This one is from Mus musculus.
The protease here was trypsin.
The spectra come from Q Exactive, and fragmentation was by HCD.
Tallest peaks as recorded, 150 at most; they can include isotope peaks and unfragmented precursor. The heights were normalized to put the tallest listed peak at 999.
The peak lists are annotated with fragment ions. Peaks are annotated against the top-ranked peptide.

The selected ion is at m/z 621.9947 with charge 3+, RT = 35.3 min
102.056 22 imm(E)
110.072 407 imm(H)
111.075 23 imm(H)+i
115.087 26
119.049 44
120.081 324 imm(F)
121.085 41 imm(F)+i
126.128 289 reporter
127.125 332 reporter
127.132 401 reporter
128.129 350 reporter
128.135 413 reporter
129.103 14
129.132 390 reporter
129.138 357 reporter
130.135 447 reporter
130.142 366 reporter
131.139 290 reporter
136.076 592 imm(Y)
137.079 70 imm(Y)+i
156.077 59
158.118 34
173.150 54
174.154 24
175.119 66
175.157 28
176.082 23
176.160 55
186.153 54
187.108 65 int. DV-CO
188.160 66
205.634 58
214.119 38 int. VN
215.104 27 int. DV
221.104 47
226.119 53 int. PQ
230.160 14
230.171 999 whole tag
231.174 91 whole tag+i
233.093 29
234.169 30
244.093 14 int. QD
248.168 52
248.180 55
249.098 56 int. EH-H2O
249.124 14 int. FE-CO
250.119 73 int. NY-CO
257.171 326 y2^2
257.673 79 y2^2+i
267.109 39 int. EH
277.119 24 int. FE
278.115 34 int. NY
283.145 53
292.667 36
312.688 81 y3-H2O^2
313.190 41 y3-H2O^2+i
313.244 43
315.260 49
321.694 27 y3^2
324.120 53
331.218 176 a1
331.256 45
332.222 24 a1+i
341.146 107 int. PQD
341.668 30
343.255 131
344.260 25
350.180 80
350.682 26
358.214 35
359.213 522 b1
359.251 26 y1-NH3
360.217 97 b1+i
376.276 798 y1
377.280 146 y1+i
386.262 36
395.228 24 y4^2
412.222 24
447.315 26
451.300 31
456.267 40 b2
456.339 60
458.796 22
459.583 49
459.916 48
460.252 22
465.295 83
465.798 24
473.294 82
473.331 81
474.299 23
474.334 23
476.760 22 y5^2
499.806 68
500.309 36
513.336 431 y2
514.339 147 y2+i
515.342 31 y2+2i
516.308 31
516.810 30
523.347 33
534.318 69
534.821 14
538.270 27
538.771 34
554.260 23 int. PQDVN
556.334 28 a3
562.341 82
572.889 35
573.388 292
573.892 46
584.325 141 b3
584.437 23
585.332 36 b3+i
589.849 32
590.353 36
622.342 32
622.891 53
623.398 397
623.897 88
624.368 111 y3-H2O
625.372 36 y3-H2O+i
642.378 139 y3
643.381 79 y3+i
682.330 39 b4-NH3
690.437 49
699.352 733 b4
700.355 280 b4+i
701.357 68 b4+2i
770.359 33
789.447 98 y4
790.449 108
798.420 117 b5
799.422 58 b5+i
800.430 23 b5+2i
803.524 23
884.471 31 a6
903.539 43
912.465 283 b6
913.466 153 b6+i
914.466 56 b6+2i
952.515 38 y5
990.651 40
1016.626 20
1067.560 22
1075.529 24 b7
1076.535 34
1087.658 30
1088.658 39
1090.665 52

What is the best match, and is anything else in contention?
[TMT6plex]-EPQDVNYFEHK[TMT6plex] (near certain)

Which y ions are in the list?
y1, y2, y3, y4 and y5.

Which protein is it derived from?
PDZ and LIM domain protein 3 (Pdlim3, A0A1B0GSX6), residues 108 to 118.